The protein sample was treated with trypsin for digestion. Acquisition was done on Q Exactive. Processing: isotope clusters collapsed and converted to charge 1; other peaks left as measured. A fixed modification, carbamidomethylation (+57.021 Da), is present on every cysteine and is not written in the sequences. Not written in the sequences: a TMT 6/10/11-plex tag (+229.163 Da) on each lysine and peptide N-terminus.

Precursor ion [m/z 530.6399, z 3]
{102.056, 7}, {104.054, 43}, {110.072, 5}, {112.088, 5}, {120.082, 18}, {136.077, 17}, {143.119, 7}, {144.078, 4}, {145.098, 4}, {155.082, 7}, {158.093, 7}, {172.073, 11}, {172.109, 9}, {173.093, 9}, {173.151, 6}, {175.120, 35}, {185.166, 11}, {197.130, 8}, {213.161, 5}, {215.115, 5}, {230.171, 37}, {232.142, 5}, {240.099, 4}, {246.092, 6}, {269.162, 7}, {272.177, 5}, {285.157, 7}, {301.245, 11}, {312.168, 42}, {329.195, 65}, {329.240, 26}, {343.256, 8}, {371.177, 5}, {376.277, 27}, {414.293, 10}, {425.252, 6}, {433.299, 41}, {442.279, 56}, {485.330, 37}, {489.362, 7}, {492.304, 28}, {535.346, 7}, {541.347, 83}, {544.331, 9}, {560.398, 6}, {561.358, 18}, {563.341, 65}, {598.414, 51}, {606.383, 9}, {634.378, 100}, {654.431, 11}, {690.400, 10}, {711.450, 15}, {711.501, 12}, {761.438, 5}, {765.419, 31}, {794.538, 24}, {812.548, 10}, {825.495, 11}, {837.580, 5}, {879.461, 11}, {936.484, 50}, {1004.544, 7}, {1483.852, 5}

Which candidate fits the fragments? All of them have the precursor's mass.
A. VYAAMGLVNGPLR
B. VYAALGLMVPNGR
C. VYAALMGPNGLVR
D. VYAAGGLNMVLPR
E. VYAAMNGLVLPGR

VYAAMNGLVLPGR, option E. Totals of matched b and y ions: 8 for A, 6 for B, 5 for C, 6 for D and 15 for E.

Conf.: 99%
Marked peaks: 104.05 = imm. M; 112.09 = imm. R-17; 136.08 = imm. Y; 144.08 = internal NG-28; 155.08 = internal PG; 158.09 = y1-17; 172.07 = internal NG; 175.12 = y1; 185.17 = internal LV-28; 213.16 = internal LV; 215.12 = y2-17; 230.17 = intact tag; 232.14 = y2; 246.09 = internal MN; 285.16 = internal NGL; 301.25 = a1; 312.17 = y3-17; 329.20 = y3; 329.24 = b1; 425.25 = y4-17; 442.28 = y4; 492.30 = b2; 535.35 = a3; 541.35 = y5; 563.34 = b3; 606.38 = a4; 634.38 = b4; 654.43 = y6; 711.45 = y7; 765.42 = b5; 825.50 = y8; 879.46 = b6; 936.48 = b7